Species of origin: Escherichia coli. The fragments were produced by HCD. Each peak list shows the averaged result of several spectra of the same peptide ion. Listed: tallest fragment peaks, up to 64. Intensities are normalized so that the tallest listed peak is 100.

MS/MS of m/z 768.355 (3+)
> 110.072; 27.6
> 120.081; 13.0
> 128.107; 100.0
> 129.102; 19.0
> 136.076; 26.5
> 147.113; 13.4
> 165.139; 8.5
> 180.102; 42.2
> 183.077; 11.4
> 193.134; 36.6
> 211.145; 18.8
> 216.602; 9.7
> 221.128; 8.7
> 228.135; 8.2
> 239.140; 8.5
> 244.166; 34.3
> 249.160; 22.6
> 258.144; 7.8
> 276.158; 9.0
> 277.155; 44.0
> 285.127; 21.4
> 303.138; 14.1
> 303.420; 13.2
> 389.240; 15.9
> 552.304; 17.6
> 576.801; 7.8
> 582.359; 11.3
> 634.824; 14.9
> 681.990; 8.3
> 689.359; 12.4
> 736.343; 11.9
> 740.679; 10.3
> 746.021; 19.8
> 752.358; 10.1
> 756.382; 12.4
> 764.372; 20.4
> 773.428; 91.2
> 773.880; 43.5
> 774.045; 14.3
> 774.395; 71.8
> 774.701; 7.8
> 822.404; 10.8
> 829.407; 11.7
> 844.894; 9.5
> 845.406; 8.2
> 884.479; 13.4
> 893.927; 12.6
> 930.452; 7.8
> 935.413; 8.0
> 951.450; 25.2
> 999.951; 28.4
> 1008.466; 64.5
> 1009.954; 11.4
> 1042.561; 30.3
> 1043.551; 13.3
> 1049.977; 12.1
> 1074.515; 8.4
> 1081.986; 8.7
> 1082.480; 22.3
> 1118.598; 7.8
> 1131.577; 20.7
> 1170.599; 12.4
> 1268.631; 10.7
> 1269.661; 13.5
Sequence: IM[+43.0058]NDENFQHGGTNIHYLEK
Conf.: 99%
Next best: -
Molecular formula: C99H147N29O33S
Protein: Biotin carboxylase (accC, P24182)
Protein's organism: Escherichia coli
Identified fragments:
mz,ion
110.072,H immonium
120.081,F immonium
129.102,y1-H2O
136.076,Y immonium
147.113,y1
258.144,y2-H2O
276.158,y2
389.240,y3
552.304,y4
634.824,y11(2+)
689.359,y5
829.407,y14(2+)
893.927,y15(2+)
951.450,y16(2+)
999.951,y17-NH3(2+)
1008.466,y17(2+)
1131.577,y10
1268.631,y11